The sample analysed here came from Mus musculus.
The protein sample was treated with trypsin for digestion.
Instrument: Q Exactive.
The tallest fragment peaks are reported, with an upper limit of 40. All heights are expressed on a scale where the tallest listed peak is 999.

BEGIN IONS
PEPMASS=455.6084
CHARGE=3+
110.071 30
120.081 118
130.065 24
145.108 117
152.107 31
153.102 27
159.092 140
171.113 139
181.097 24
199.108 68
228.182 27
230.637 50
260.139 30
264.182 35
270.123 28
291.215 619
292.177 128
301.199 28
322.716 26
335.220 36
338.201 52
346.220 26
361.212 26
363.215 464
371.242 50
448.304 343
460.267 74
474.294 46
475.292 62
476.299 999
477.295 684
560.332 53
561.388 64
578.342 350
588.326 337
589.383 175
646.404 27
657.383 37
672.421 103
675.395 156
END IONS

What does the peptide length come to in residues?
Number of residues: 9.

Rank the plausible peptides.
[iTRAQ4plex]-FALLTPTWK[iTRAQ4plex]
How sure: very high

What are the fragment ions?
- 120.081: imm. F
- 145.108: intact tag
- 159.092: imm. W
- 171.113: internal TP-CO
- 181.097: internal TP-H2O
- 199.108: internal TP
- 230.637: y2-NH3++
- 264.182: a1
- 291.215: y1
- 292.177: b1
- 335.220: a2
- 338.201: y4++
- 363.215: b2
- 448.304: a3
- 460.267: y2-NH3
- 476.299: b3
- 477.295: y2
- 560.332: y3-H2O
- 561.388: a4
- 578.342: y3
- 589.383: b4
- 657.383: y4-H2O
- 672.421: b5-H2O
- 675.395: y4

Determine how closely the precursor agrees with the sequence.
From the calculated m/z, 455.6109, an error of -5.4 ppm follows.